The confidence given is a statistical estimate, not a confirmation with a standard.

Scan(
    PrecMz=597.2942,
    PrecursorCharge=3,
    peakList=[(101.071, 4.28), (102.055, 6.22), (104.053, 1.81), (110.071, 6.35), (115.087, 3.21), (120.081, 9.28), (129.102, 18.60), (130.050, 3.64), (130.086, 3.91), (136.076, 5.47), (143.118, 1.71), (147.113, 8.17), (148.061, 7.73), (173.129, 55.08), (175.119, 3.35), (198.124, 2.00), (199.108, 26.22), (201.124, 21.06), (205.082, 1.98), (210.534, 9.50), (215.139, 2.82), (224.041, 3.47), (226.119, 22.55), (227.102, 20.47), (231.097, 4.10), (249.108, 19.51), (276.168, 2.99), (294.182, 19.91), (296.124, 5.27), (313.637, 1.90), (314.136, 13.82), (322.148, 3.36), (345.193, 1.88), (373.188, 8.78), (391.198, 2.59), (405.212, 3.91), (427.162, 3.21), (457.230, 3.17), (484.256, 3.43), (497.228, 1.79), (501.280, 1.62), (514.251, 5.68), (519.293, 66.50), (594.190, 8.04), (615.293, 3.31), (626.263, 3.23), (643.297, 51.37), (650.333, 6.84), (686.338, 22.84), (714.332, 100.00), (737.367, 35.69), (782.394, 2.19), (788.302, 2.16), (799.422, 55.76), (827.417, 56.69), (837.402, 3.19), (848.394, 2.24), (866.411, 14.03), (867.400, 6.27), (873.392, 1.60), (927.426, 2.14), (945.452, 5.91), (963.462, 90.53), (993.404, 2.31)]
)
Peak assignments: b(6) 714.332, y(8) 963.462, y(4) 519.293, b(7) 827.417, a(7) 799.422, b(5) 643.297, y(6) 737.367, int PE-CO 199.108, a(6) 686.338, int PQ 226.119, int PE 227.102, y(2) 294.182, y(1)-H2O 129.102, y(7) 866.411, int PES 314.136, F immonium 120.081, int PQF 373.188, y(1) 147.113, y(5) 650.333, E immonium 102.055, y(8)-H2O 945.452, b(4) 514.251, int PES-H2O 296.124, Q immonium 101.071, y(1)-NH3 130.086, y(3)-NH3 405.212, b(5)²⁺ 322.148, b(5)-NH3 626.263, b(3) 457.230, y(7)-H2O 848.394, int PQ-CO 198.124, b(5)-NH3²⁺ 313.637, M immonium 104.053, b(4)-NH3 497.228, y(4)-H2O 501.280
Rank 1: RWNGEALPESMPQFK
Probability: 0.99
Mods: none
Molecular formula: C80H120N22O23S
Mass error: -0.5 ppm
Explained intensity: 78%
Source protein: NADH dehydrogenase-like protein YutJ (yutJ, O32117)
Observed mass: 1788.861 Da

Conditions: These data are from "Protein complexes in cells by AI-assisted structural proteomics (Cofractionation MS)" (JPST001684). The sample material stems from Bacillus subtilis subsp. subtilis str. 168. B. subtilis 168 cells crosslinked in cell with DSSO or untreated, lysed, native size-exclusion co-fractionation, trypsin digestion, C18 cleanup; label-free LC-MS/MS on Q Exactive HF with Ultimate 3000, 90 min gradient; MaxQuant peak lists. Recorded for this sample: strain: 168. Protein cleavage by trypsin.